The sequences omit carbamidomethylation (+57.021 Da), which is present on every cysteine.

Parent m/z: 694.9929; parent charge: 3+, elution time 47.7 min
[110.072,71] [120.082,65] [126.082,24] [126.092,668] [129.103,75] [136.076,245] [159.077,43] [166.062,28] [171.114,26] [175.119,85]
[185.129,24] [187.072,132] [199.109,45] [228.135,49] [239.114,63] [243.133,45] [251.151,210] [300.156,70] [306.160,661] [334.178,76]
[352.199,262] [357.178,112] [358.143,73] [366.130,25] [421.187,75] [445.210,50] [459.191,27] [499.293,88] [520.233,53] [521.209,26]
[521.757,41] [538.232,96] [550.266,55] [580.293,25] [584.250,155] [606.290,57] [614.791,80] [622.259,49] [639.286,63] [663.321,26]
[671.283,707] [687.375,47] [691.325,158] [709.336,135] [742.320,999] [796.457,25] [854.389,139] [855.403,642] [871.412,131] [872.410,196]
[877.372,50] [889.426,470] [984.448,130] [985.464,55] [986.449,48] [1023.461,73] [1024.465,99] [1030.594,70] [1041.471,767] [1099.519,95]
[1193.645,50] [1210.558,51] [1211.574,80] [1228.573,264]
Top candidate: IHTPMEYK(+42.01)GELASYDMR [0.99]
Chemical formula: C91H139N23O29S2 | Theoretical neutral mass: 2081.9550 Da | Precursor error: +0.9 ppm | Source protein: Isocitrate dehydrogenase [NAD] subunit beta, mitochondrial (IDH3B, O43837)
Peak labels: 110.072 is imm. H, 126.092 is imm. K(ac)-NH3, 136.076 is imm. Y, 159.077 is int AS, 171.114 is int TP-CO, 175.119 is y1, 185.129 is int LA, 187.072 is int GE, 199.109 is int TP, 228.135 is int K(+42.01)G, 239.114 is int HT, 243.133 is int EL, 251.151 is b2, 300.156 is int GEL, 306.160 is y2, 334.178 is int YK(+42.01), 352.199 is b3, 357.178 is int K(+42.01)GE, 358.143 is int PME, 366.130 is int SYD, 421.187 is y3, 459.191 is int TPME, 521.209 is int PMEY, 521.757 is b8²⁺, 550.266 is b9²⁺, 580.293 is b5, 584.250 is y4, 606.290 is y10²⁺, 614.791 is b10²⁺, 671.283 is y5, 691.325 is b6-H2O, 709.336 is b6, 742.320 is y6, 854.389 is b7-H2O, 855.403 is y7, 984.448 is y8, 1023.461 is y9-H2O, 1041.471 is y9, 1099.519 is b9, 1210.558 is b10-H2O, 1211.574 is y10, 1228.573 is b10

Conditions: Organism: Homo sapiens. Digestion: trypsin. The fragmentation method was HCD.